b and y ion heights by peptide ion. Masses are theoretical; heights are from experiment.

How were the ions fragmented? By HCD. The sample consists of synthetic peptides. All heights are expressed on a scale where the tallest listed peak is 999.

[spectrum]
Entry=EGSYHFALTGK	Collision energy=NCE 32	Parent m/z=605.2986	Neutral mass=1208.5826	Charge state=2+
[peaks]
1080.547=42 [y10]
1063.484=84 [b10]
1023.526=73 [y9]
1006.463=75 [b9]
936.494=106 [y8]
905.415=234 [b8]
792.331=319 [b7]
773.430=659 [y7]
721.294=238 [b6]
636.372=938 [y6]
574.226=262 [b5]
540.777=515 [y10 2+]
512.267=276 [y9 2+]
489.303=495 [y5]
468.751=249 [y8 2+]
453.211=7 [b8 2+]
437.167=12 [b4]
418.266=275 [y4]
396.669=11 [b7 2+]
387.219=560 [y7 2+]
361.151=6 [b6 2+]
305.182=892 [y3]
274.103=203 [b3]
204.134=999 [y2]
187.071=122 [b2]
147.113=454 [y1]

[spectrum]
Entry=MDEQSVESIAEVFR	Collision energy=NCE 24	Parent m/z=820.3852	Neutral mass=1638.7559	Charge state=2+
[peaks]
1264.653=139 [y11]
1136.595=538 [y10]
1049.563=297 [y9]
950.494=797 [y8]
821.452=999 [y7]
819.319=68 [b7]
734.420=85 [y6]
690.276=88 [b6]
621.336=300 [y5]
591.208=108 [b5]
550.298=144 [y4]
504.176=188 [b4]
421.256=90 [y3]
376.117=215 [b3]
322.187=198 [y2]
247.075=155 [b2]
175.119=121 [y1]

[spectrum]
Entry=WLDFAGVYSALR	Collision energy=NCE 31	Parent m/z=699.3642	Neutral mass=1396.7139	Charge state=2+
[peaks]
1211.642=208 [y11]
1098.558=999 [y10]
983.531=334 [y9]
836.462=411 [y8]
765.425=585 [y7]
708.404=63 [y6]
633.303=22 [b5]
609.336=204 [y5]
446.272=64 [y4]
415.198=145 [b3]
300.171=135 [b2]
288.203=32 [y2]
175.119=138 [y1]